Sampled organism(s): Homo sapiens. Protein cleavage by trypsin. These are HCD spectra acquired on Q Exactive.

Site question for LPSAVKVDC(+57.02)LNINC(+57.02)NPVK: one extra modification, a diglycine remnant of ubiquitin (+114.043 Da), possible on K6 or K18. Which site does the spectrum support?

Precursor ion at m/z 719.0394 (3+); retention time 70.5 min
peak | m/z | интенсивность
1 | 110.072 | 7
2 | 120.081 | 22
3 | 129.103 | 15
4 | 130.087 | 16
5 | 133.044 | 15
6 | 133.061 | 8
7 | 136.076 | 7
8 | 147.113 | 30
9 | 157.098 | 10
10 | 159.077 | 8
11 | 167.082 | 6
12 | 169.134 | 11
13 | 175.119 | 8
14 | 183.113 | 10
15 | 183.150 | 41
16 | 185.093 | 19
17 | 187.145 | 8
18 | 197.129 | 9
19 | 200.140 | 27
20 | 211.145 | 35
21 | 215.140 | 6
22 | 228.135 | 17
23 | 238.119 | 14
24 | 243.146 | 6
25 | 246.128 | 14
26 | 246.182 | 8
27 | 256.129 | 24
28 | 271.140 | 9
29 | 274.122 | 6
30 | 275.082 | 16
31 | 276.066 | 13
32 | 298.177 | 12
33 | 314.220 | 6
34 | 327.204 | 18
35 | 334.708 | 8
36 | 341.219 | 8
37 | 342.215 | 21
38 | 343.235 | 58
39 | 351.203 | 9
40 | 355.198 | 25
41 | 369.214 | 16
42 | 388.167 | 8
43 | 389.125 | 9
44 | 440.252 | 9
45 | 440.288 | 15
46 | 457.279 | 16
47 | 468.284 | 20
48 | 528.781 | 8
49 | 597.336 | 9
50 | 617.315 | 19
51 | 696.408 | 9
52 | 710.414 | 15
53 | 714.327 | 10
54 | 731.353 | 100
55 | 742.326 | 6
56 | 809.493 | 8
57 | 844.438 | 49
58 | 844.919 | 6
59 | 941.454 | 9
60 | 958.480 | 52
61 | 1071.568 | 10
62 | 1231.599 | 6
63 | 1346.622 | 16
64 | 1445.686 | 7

K6 bears the modification, and the peptide is LPSAVK(+114.04)VDC(+57.02)LNINC(+57.02)NPVK. Agreement with y1 at 147.113, y3 at 343.235 and y7 at 844.438 is found for K6 but not for K18.

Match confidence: 99%
Fragment matches:
m/z 147.113: y1
m/z 246.182: y2
m/z 343.235: y3
m/z 457.279: y4
m/z 617.315: y5
m/z 731.353: y6
m/z 844.438: y7
m/z 958.480: y8
m/z 1071.568: y9
m/z 1231.599: y10
m/z 1346.622: y11
m/z 1445.686: y12
m/z 211.145: b2
m/z 298.177: b3
m/z 369.214: b4
m/z 468.284: b5
m/z 809.493: b7
m/z 129.103: y1-H2O
m/z 130.087: y1-NH3
m/z 440.252: y4-NH3
m/z 714.327: y6-NH3
m/z 941.454: y8-NH3
m/z 351.203: b4-H2O
m/z 183.150: a2
m/z 341.219: a4
m/z 440.288: a5
m/z 157.098: int(PS-CO)
m/z 159.077: int(SA)
m/z 167.082: int(PS-H2O)
m/z 169.134: int(PV-CO)
m/z 185.093: int(PS)
m/z 197.129: int(PV)
m/z 200.140: int(LN-CO)
m/z 228.135: int(LN)
m/z 238.119: int(PSA-H2O)
m/z 246.128: int(C(+57.02)L-CO)
m/z 256.129: int(PSA)
m/z 274.122: int(C(+57.02)L)
m/z 275.082: int(NC(+57.02))
m/z 276.066: int(DC(+57.02))
m/z 314.220: int(VK(+114.04)-CO)
m/z 342.215: int(VK(+114.04))
m/z 355.198: int(PSAV)
m/z 388.167: int(C(+57.02)LN)
m/z 389.125: int(NC(+57.02)N)
m/z 597.336: int(PSAVK(+114.04))
m/z 696.408: int(PSAVK(+114.04)V)
m/z 133.044: immonium C(cam)